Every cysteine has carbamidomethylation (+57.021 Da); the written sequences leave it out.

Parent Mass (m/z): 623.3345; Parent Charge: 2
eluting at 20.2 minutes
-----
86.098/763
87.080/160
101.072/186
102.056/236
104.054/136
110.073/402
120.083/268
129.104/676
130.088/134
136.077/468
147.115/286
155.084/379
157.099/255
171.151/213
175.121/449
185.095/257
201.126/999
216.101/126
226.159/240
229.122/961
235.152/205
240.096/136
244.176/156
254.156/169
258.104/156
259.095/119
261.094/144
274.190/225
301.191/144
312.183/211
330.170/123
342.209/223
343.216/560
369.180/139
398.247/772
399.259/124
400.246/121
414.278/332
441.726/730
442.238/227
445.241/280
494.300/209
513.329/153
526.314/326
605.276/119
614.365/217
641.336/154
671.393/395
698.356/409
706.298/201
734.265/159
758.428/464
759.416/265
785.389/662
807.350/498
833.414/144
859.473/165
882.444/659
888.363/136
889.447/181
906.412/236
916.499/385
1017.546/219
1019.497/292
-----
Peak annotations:
175.12 → y1
343.22 → y3
614.37 → y6
671.39 → y7
758.43 → y8
859.47 → y9
916.50 → y10
1017.55 → y11
229.12 → b2
330.17 → b3
369.18 → b4-18
201.13 → a2
86.10 → imm L/I
Candidate peptides:
- DLTGTSGTAVPAR (confidence 99%)
Elemental formula: C51H88N16O20
Calculated monoisotopic mass: 1244.6361 Da
Intensity explained: 30%
Bonds covered: 8 of 12
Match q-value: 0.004
From protein: Heat shock 70 kDa protein 12A (HSPA12A, O43301)
Protein's organism: Homo sapiens
Residues the ladder does not order: D1-L2, T8-V10, P11-A12

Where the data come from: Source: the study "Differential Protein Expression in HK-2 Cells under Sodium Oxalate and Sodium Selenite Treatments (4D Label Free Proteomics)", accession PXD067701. The specimen is from Homo sapiens. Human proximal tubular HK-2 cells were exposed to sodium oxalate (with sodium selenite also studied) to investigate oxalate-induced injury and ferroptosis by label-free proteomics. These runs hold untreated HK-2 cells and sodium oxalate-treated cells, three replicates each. The sample: strain: HK-2; material: cells; treatment: sodium oxalate. Digestion protease: trypsin. The peptide ions were fragmented by HCD; the mass spectrometer was Q Exactive.